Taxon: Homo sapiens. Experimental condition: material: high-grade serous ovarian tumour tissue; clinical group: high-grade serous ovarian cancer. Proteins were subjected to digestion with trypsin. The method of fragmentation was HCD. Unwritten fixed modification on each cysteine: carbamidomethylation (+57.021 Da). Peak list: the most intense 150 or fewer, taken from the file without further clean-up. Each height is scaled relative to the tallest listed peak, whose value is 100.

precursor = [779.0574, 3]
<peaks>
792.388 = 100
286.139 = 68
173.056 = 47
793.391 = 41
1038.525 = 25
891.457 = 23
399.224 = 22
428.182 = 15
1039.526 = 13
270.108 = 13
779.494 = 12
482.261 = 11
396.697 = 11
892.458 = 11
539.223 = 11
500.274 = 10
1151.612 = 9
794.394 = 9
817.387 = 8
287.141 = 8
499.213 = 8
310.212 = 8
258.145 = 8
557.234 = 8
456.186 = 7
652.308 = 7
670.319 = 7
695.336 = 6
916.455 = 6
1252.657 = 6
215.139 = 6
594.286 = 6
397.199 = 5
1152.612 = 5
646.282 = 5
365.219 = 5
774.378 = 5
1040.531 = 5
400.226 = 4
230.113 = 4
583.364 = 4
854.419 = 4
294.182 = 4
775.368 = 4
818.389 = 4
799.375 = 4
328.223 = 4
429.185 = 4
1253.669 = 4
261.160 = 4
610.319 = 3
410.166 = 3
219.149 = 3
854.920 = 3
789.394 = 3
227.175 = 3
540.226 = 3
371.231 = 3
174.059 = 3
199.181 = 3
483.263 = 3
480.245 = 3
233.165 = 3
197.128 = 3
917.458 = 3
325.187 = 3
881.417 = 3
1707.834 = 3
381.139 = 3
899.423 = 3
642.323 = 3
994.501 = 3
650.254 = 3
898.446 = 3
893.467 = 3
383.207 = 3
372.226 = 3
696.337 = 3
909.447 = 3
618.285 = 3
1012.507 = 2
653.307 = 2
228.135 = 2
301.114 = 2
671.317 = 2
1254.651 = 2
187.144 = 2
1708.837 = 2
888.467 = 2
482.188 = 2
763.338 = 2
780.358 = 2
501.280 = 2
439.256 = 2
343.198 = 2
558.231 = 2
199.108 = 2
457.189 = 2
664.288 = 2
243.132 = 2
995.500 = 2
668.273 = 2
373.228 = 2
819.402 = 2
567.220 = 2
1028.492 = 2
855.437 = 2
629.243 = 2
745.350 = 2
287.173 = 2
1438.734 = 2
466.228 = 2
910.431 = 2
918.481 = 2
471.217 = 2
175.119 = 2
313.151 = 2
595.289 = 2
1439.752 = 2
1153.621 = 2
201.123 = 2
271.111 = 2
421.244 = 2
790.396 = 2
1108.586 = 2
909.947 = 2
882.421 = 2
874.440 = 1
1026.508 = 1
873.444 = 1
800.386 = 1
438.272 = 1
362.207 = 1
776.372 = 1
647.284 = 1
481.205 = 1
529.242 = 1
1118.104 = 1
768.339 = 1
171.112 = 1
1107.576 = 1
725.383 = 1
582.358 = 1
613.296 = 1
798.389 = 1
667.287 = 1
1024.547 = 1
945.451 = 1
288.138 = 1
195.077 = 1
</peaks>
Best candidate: [+43.0058]-ELLTQPGDWTLFVPTNDAFK (confidence 99%)
Theoretical neutral mass: 2334.1532 Da | Mass error: -1.2 ppm | Matched intensity: 76% | Protein: Periostin (POSTN, Q15063) | Stretches of unproven order: G7-D8, F19-K20
Assignments: int PT-CO 171.112, b1 173.056, b1 iso1 174.059, int LT-CO 187.144, int VP 197.128, int PT 199.108, int LL-CO 199.181, int LT 215.139, int LL 227.175, int TQ 230.113, int LF-CO 233.165, a2 258.145, int LF 261.160, int PGD 270.108, int PGD iso1 271.111, b2 286.139, b2 iso1 287.141, y2 294.182, int NDA 301.114, int LLT-H2O 310.212, int PTN 313.151, int LTQ-H2O 325.187, int LLT 328.223, int LTQ 343.198, int TLF 362.207, y3 365.219, a3 371.231, y7 2+ 396.697, y7 2+ iso1 397.199, b3 399.224, b3 iso1 400.226, int PGDW 456.186, int PGDW iso1 457.189, y4 480.245, b4-H2O 482.261, b4-H2O iso1 483.263, int PTNDA 499.213, b4 500.274, b4 iso1 501.280, int PGDWT 557.234, y5 594.286, y5 iso1 595.289, b5-H2O 610.319, int PTNDAF 646.282, int PTNDAF iso1 647.284, int PGDWTL 670.319, int PGDWTL iso1 671.317, y6 695.336, y6 iso1 696.337, b6 725.383, y7-H2O 774.378, y7-NH3 775.368, y7-NH3 iso1 776.372, y7 792.388, y7 iso1 793.391, y7 iso2 794.394, y15 2+ 854.419, y15 2+ iso1 854.920, y8-H2O 873.444, y8-H2O iso1 874.440, y8 891.457, y8 iso1 892.458, y8 iso2 893.467, y16-H2O 2+ 909.447, y16-H2O 2+ iso1 909.947, y9 1038.525, y9 iso1 1039.526, y9 iso2 1040.531, y10 1151.612, y10 iso1 1152.612, y10 iso2 1153.621, y11 1252.657, y11 iso1 1253.669, y12 1438.734, y15 1707.834, y15 iso1 1708.837